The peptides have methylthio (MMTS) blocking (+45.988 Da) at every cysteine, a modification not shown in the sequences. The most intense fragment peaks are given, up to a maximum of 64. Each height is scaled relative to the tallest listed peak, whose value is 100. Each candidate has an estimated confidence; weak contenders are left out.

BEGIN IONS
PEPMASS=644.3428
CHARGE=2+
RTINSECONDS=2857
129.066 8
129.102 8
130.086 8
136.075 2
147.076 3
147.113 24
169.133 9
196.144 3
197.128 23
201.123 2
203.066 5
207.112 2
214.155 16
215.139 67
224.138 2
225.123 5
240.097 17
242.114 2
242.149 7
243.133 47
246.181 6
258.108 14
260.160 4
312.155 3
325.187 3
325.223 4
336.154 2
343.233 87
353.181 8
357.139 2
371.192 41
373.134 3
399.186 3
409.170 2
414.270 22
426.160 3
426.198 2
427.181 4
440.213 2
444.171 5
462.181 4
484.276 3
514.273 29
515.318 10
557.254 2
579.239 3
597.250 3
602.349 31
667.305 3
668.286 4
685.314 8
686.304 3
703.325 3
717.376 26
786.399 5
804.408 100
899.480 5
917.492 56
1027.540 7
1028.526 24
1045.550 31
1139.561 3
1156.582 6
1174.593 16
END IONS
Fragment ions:
* 804.41 = y8+
* 343.23 = y3+
* 215.14 = a2+
* 917.49 = y9+
* 243.13 = b2+
* 371.19 = b3+
* 602.35 = y6+
* 1045.55 = y10+
* 514.27 = y10-H2O++
* 717.38 = y7+
* 1028.53 = y10-NH3+
* 147.11 = y1+
* 197.13 = int PV
* 414.27 = y4+
* 240.10 = int EQ-H2O
* 214.16 = int QL-CO
* 1174.59 = y11+
* 258.11 = int EQ
* 515.32 = y5+
* 169.13 = int PV-CO
* 129.10 = y1-H2O+
* 130.09 = y1-NH3+
* 353.18 = b3-H2O+
* 1027.54 = y10-H2O+
* 242.15 = int QL
* 1156.58 = y11-H2O+
* 246.18 = y2+
* 203.07 = int SD
* 786.40 = y8-H2O+
* 225.12 = b2-H2O+
* 899.48 = y9-H2O+
* 325.22 = y3-H2O+
* 484.28 = b4+
* 201.12 = int LS
Candidate: IEQLSDSTAPVK
How sure: 99%
Chemical formula: C55H94N14O21 | Calculated monoisotopic mass: 1286.6718 Da | Backbone bonds with an ion: 11 of 11 | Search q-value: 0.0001 | From protein: CP-type G domain-containing protein (AXG93_4697s1010, A0A176VR49) | Location: 351-362 | Precursor neutral mass: 1286.671 Da | Order not shown by the fragments: none

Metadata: This one is from Marchantia polymorpha. Proteins were subjected to digestion with trypsin. Instrument and fragmentation method: Orbitrap Exploris 480, HCD.